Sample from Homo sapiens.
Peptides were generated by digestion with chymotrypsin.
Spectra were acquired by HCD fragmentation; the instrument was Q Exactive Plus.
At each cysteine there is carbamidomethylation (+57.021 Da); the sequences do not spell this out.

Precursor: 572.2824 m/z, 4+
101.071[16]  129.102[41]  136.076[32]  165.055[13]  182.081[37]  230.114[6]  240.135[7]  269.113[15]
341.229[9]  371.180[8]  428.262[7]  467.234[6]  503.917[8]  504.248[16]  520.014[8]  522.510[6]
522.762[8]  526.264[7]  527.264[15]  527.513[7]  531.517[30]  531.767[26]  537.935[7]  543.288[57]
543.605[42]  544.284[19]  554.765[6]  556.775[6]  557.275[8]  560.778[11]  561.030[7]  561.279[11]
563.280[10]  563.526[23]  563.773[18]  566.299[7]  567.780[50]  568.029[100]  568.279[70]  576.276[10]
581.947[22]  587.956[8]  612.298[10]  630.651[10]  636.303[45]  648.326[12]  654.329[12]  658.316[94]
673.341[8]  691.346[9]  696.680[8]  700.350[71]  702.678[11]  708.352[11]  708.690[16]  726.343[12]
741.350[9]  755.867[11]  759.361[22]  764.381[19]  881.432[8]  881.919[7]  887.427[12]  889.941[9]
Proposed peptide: RLASDDTQKSRSSQNSKAGSY, 0.99
PTMs: none; Elemental formula: C91H152N32O37; Precursor mass error: +0.4 ppm; Matched intensity: 68%; Backbone bonds with an ion: 15 of 20; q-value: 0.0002; Protein match: Cingulin-like protein 1 (CGNL1, Q0VF96); Taxon: Homo sapiens; Precursor neutral mass: 2285.100 Da
Assignments: 101.071 -> imm Q, 136.076 -> imm Y, 182.081 -> y1, 230.114 -> internal TQ, 269.113 -> y2, 341.229 -> b3, 371.180 -> b7-H2O++, 428.262 -> b4, 467.234 -> y13+++, 526.264 -> b5-NH3, 543.288 -> b5, 543.605 -> y15+++, 567.780 -> prec-H2O++++, 568.029 -> prec-NH3++++, 568.279 -> prec-NH3++++ 13C, 581.947 -> y16+++, 587.956 -> b16+++, 612.298 -> y6, 630.651 -> b17+++, 636.303 -> y12++, 654.329 -> b18+++, 658.316 -> b6, 673.341 -> b12++, 691.346 -> y13-H2O++, 700.350 -> y13++, 708.352 -> b13-NH3++, 726.343 -> y7, 741.350 -> b7-H2O, 755.867 -> y14-NH3++, 759.361 -> b7, 764.381 -> y14++, 881.432 -> b16++, 887.427 -> b8